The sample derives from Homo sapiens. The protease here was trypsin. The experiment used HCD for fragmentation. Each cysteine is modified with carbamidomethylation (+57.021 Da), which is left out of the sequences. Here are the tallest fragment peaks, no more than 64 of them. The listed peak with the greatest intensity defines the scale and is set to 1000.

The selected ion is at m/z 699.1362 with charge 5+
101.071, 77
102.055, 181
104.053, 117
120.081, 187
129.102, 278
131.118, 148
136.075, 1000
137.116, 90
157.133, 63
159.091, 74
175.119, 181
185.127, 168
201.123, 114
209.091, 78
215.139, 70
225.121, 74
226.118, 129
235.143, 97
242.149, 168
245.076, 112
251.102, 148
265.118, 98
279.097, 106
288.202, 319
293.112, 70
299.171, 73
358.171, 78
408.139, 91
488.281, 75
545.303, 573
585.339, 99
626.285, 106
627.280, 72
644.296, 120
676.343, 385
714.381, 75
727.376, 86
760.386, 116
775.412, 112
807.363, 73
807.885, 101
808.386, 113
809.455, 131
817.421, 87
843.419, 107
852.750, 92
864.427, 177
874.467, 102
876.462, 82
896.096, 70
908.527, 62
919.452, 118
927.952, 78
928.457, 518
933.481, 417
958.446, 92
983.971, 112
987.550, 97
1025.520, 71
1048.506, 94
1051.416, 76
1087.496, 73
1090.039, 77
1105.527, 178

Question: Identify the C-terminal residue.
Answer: It is arginine (R).

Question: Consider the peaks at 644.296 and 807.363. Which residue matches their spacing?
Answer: The peaks are 163.067 apart, matching tyrosine (Y) with residue mass 163.063.

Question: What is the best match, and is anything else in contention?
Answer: NKDQGTYEDYVEGLRVFDKEGN[+0.9840]GTVMGAEIR (near certain, 99%)

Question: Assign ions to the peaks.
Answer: 101.071: immonium Q; 102.055: immonium E; 104.053: immonium M; 120.081: immonium F; 136.075: immonium Y; 175.119: y1; 201.123: internal-TV; 226.118: b2-NH3; 245.076: internal-ED; 251.102: internal-DY-CO; 265.118: internal-TY; 279.097: internal-DY; 288.202: y2; 293.112: internal-YE; 358.171: b3; 408.139: internal-YED; 488.281: y4; 545.303: y5; 626.285: b6-H2O; 644.296: b6; 676.343: y6; 775.412: y7; 807.363: b7; 852.750: y23+++; 876.462: y8; 933.481: y9; 1025.520: y19++; 1048.506: y10; 1090.039: y20++; 1105.527: y11

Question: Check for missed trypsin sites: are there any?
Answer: 3 skipped, after K2, R15 and K19.

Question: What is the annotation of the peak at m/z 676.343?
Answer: The peak at m/z 676.343 is y6: the last 6 residues (MGAEIR), charge 1+.

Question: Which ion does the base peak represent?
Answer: The ion immonium Y accounts for m/z 136.075: the immonium ion of tyrosine.

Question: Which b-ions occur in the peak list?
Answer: b3, b6 and b7.